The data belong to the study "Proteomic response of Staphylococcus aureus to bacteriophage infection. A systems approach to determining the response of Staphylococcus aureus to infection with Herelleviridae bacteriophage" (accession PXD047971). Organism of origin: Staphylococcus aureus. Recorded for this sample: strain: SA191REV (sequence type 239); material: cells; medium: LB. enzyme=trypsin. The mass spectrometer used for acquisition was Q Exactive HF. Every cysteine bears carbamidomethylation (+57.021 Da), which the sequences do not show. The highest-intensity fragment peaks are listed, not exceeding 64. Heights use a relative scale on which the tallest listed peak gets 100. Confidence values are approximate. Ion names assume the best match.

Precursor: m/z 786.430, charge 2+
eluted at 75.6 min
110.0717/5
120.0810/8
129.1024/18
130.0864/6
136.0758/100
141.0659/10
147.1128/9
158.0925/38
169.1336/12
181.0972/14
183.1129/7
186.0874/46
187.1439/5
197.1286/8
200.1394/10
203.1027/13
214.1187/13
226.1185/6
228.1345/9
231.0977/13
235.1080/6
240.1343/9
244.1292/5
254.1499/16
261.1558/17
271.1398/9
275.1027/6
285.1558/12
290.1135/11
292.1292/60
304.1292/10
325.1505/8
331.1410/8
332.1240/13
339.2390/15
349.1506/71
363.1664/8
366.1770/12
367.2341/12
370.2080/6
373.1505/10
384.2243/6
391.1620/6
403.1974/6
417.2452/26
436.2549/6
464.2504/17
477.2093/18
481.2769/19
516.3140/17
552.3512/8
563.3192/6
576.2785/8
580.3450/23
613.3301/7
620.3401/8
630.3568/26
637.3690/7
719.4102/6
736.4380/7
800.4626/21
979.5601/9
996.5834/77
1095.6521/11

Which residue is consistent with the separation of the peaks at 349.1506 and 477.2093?
It works out to 128.0587, which fits glutamine (Q) (residue mass 128.0586).

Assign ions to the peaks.
m/z 129.1024: y1-H2O
m/z 130.0864: y1-NH3
m/z 136.0758: imm. Y
m/z 147.1128: y1
m/z 158.0925: a2
m/z 169.1336: internal VP-CO
m/z 186.0874: b2
m/z 197.1286: internal VP
m/z 200.1394: internal QV-CO
m/z 214.1187: internal NV
m/z 228.1345: internal QV
m/z 235.1080: internal AY
m/z 244.1292: y2-NH3
m/z 254.1499: internal PVG
m/z 261.1558: y2
m/z 271.1398: internal NVG
m/z 285.1558: internal GIN
m/z 292.1292: internal YQ
m/z 331.1410: b3-H2O
m/z 332.1240: b3-NH3
m/z 349.1506: b3
m/z 363.1664: internal AYQ
m/z 367.2341: internal PVGI
m/z 370.2080: internal NVGV
m/z 384.2243: internal VGIN
m/z 417.2452: y4
m/z 477.2093: b4
m/z 481.2769: internal PVGIN
m/z 516.3140: y5
m/z 576.2785: b5
m/z 580.3450: internal PVGINV
m/z 613.3301: y6-NH3
m/z 630.3568: y6
m/z 800.4626: y8
m/z 979.5601: y10-NH3
m/z 996.5834: y10
m/z 1095.6521: y11

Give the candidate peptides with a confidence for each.
NAYQVPVGINVGVNK (prob. 99%)

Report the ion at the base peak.
The signal at m/z 136.0758 is annotated imm. Y: the immonium ion of tyrosine.

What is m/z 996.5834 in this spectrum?
The ion y10 gives the peak at m/z 996.5834; it corresponds to the last 10 residues (PVGINVGVNK), charge 1+.